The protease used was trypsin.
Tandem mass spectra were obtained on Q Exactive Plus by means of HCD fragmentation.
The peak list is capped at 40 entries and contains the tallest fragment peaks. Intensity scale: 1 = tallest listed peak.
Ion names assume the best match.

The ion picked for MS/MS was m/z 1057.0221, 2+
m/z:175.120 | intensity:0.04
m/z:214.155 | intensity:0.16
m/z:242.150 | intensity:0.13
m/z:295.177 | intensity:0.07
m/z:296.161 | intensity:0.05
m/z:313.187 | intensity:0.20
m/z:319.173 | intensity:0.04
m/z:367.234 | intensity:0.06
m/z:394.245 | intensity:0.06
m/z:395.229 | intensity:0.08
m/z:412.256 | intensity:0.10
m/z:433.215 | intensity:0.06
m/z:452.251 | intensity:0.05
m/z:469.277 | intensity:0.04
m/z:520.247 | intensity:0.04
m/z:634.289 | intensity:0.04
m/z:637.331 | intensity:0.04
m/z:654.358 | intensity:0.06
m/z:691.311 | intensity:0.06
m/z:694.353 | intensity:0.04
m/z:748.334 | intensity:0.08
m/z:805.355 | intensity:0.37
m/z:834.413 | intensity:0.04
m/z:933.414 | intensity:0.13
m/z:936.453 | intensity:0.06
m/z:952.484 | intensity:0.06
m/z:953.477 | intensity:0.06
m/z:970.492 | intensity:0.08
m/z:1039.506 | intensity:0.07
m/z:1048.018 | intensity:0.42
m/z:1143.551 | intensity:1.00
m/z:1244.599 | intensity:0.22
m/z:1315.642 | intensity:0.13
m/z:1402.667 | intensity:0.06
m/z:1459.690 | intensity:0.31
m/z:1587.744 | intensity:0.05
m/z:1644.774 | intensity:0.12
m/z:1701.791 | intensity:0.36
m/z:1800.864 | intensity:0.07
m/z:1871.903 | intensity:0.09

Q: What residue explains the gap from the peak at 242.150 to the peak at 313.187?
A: Between the peaks lies a gap of 71.037, matching alanine (A), for which the residue mass is 71.037.

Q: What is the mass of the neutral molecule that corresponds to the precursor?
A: 2112.030 Da, which is the difference m/z − 1.00728 multiplied by 2.

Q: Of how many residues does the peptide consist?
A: Residue count: 25.

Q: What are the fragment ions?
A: {"175.120": "y1 +R", "319.173": "y3 +GS", "433.215": "y5 +GG", "520.247": "y6 +S", "634.289": "y8 +GG", "691.311": "y9 +G", "748.334": "y10 +G", "805.355": "y11 +G", "933.414": "y12 +Q", "1143.551": "y14 +PL", "1244.599": "y15 +T", "1315.642": "y16 +A", "1402.667": "y17 +S", "1459.690": "y18 +G", "1587.744": "y19 +Q", "1644.774": "y20 +G", "1701.791": "y21 +G", "1800.864": "y22 +V", "1871.903": "y23 +A", "936.453": "y23(2+)", "242.150": "b2 +QI", "313.187": "b3 +A", "412.256": "b4 +V", "469.277": "b5 +G", "654.358": "b7 +GQ", "970.492": "b11", "295.177": "b3-18", "296.161": "b3-17", "394.245": "b4-18", "395.229": "b4-17", "452.251": "b5-17", "637.331": "b7-17", "694.353": "b8-17", "952.484": "b11-18", "953.477": "b11-17", "214.155": "a2", "1048.018": "precursor-18(2+)"}

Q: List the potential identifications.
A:
1) QIAVGGQGSATPLQGGGGGSGGGSR	very strong

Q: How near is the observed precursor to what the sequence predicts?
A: m/z (calc) = 1057.0227; error = -0.5 ppm.

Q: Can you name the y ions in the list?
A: y1, y3, y5, y6, y8, y9, y10, y11, y12, y14, y15, y16, y17, y18, y19, y20, y21, y22 and y23.

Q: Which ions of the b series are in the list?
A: b2, b3, b4, b5, b7 and b11.

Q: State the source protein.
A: Brahma-associated protein 111kD (Bap111, Q9BIW6), residues 9 to 33.